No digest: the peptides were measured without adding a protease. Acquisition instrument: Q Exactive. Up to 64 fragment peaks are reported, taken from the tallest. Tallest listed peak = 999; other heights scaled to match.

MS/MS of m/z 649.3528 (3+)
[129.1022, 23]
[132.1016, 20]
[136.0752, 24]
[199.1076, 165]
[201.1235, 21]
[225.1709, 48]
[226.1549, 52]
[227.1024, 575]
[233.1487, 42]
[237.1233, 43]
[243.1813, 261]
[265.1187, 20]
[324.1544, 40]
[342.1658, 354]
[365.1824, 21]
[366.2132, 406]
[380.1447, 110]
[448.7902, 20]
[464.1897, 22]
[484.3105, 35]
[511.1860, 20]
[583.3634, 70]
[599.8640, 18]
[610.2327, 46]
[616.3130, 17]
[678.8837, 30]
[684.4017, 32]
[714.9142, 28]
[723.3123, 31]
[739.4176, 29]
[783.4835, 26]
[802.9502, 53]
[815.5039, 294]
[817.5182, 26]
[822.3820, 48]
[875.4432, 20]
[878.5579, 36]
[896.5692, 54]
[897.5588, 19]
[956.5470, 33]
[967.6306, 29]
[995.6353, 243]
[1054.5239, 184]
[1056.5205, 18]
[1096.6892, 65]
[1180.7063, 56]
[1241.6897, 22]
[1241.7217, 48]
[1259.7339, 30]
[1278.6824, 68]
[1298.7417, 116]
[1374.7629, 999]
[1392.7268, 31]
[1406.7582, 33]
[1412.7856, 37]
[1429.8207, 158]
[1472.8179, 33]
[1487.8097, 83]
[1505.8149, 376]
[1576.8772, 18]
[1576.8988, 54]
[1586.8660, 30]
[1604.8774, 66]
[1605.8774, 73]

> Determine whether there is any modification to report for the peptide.
No, there is none to report.

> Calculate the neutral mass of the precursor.
The calculation (m/z − 1.00728) × 3 returns 1945.037 Da.

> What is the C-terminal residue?
Proline [P].

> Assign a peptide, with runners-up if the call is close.
1) LRKGINTLVTYDMVPEP (very high, 99%)

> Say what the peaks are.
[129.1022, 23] ?
[132.1016, 20] ?
[136.0752, 24] immonium Y
[199.1076, 165] ?
[201.1235, 21] internal VT
[225.1709, 48] ?
[226.1549, 52] ?
[227.1024, 575] y2-18
[233.1487, 42] ?
[237.1233, 43] internal TY-28
[243.1813, 261] ?
[265.1187, 20] internal TY
[324.1544, 40] y3-18
[342.1658, 354] y3
[365.1824, 21] ?
[366.2132, 406] ?
[380.1447, 110] internal TYD
[448.7902, 20] b8^2
[464.1897, 22] ?
[484.3105, 35] ?
[511.1860, 20] internal TYDM
[583.3634, 70] ?
[599.8640, 18] ?
[610.2327, 46] ?
[616.3130, 17] ?
[678.8837, 30] b12-18^2
[684.4017, 32] ?
[714.9142, 28] ?
[723.3123, 31] ?
[739.4176, 29] ?
[783.4835, 26] b7
[802.9502, 53] b14^2
[815.5039, 294] ?
[817.5182, 26] ?
[822.3820, 48] ?
[875.4432, 20] ?
[878.5579, 36] b8-18
[896.5692, 54] b8
[897.5588, 19] ?
[956.5470, 33] ?
[967.6306, 29] ?
[995.6353, 243] b9
[1054.5239, 184] ?
[1056.5205, 18] ?
[1096.6892, 65] b10
[1180.7063, 56] ?
[1241.6897, 22] ?
[1241.7217, 48] b11-18
[1259.7339, 30] b11
[1278.6824, 68] ?
[1298.7417, 116] ?
[1374.7629, 999] b12
[1392.7268, 31] ?
[1406.7582, 33] ?
[1412.7856, 37] ?
[1429.8207, 158] ?
[1472.8179, 33] ?
[1487.8097, 83] b13-18
[1505.8149, 376] b13
[1576.8772, 18] ?
[1576.8988, 54] ?
[1586.8660, 30] b14-18
[1604.8774, 66] b14
[1605.8774, 73] b14 M+1

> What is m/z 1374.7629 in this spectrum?
The ion at m/z 1374.7629 is b12, corresponding to the first 12 residues (LRKGINTLVTYD), charge 1+.